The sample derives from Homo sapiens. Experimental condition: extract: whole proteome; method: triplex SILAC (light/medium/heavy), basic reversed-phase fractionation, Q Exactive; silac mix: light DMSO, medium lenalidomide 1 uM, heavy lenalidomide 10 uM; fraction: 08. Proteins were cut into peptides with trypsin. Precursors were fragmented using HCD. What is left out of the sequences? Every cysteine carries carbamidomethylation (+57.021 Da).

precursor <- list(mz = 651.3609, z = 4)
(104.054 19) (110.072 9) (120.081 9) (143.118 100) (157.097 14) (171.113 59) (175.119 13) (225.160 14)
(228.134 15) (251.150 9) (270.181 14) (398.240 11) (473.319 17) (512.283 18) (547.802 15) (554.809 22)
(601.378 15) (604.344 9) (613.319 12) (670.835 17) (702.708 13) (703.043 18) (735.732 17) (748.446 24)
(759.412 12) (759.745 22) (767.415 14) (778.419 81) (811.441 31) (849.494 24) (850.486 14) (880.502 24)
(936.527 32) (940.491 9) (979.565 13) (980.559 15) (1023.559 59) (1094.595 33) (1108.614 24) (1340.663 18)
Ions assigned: y1 (175.119), y4 (473.319), y5 (601.378), y6 (748.446), y7 (849.494), y8 (936.527), y9 (1023.559), y9²⁺ (512.283), y10 (1094.595), y10²⁺ (547.802), y11²⁺ (613.319), y12 (1340.663), y12²⁺ (670.835), y20³⁺ (702.708), y21³⁺ (735.732), y22³⁺ (759.412), y23³⁺ (778.419), y24³⁺ (811.441), b2 (171.113), b3 (270.181), b5 (398.240), b11 (979.565), a2 (143.118), int VG (157.097), int VGA (228.134), M immonium (104.054), F immonium (120.081), y20³⁺+i (703.043), y22³⁺+i (759.745)
Top candidate: GLVGAVARPTGGIIDMASSTFQGIKR [confident, 99%]
Molecular formula: C113H192N34O34S | Theoretical neutral mass: 2601.4061 Da | Matched intensity: 82% | Protein match: Intermembrane lipid transfer protein VPS13A (VPS13A, Q96RL7) | Protein positions: 3001-3026 | Taxon: Homo sapiens | Stretches of unproven order: G1-L2, A7-G11, G12-I14, G23-K25